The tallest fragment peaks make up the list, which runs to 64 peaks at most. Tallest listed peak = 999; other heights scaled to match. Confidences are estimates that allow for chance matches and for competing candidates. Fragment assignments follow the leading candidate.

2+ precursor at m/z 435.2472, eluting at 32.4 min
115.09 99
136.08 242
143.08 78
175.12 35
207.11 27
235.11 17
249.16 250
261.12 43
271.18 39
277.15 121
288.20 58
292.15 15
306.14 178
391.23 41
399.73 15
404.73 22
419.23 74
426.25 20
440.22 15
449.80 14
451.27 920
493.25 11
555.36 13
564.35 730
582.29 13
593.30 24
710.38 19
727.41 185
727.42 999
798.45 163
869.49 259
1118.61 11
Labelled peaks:
- y1+ +R, 175.12
- y2+ +I, 288.20
- y3+ +Y, 451.27
- y4+ +I, 564.35
- y5+ +Y, 727.42
- y6+ +A, 798.45
- y6++, 399.73
- b2+ +AA, 143.08
- b3+ +Y, 306.14
- b4+ +I, 419.23
- b5+ +Y, 582.29
- y2-NH3+, 271.18
- y5-NH3+, 710.38
- a2+, 115.09
- a4+, 391.23
- precursor-H2O++, 426.25
- precursor+, 869.49
- int(AY-CO), 207.11
- int(AY), 235.11
- int(YI-CO), 249.16
- int(YI), 277.15
- immonium Y, 136.08
Top hit: AAYIYIR 0.99
Modifications: none
Molecular formula: C42H64N10O10
Calculated monoisotopic mass: 868.4807 Da
Matched intensity: 93%
Backbone bonds with an ion: 6 of 6
Neutral mass: 868.480 Da
Order not fixed by the main ion series: none

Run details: Peptides were produced with trypsin as the protease.